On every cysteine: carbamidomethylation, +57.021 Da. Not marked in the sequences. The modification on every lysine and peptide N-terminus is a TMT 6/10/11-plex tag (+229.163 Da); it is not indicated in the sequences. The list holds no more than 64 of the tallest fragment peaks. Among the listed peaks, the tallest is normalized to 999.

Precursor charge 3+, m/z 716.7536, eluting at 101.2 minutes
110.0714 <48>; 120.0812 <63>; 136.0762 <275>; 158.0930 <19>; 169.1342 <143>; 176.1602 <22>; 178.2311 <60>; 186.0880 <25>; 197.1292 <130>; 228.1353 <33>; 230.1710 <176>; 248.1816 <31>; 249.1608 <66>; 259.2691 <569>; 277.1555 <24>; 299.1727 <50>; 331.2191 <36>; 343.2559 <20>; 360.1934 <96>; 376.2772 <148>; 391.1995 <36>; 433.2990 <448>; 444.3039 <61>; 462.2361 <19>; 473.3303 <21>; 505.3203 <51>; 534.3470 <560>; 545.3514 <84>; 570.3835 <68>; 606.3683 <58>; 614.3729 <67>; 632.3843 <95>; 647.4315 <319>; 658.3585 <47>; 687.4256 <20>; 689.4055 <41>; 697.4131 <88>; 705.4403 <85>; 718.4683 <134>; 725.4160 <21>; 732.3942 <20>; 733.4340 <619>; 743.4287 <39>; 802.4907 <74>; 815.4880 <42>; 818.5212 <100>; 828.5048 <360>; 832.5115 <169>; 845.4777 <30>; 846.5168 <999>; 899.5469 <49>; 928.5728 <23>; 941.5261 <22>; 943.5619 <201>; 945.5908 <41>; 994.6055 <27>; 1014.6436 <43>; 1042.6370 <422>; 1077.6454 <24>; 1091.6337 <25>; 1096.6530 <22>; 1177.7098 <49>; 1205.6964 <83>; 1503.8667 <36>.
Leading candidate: LLNYLFTLPTHTEK (high)
Elemental formula: C96[13C]8H164N20[15N]2O26
Monoisotopic mass: 2147.2396 Da
Mass error: -0.3 ppm
Cleavages seen: 7 of 13
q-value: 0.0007
Organism: Bacillus subtilis
Neutral mass: 2147.239 Da
Residues the ladder does not order: L2-N3, Y4-L8, P9-T10
What each peak is: 136.0762 = imm. Y | 230.1710 = tag ion | 376.2772 = y1 | 570.3835 = b3 | 120.0812 = imm. F | 606.3683 = y3 | 505.3203 = y2 | 110.0714 = imm. H | 743.4287 = y4 | 391.1995 = int LNY | 941.5261 = y6 | 725.4160 = y4-H2O | 343.2559 = b1

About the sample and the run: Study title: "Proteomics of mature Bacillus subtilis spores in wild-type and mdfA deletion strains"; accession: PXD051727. The sample was taken from Bacillus subtilis PY79. Sample details: strain: PY79; material: mature spores; extract: high pH reversed-phase peptide fraction; fraction: 8. Peptides were generated by digestion with trypsin. Measurements were performed with Orbitrap Fusion as the instrument.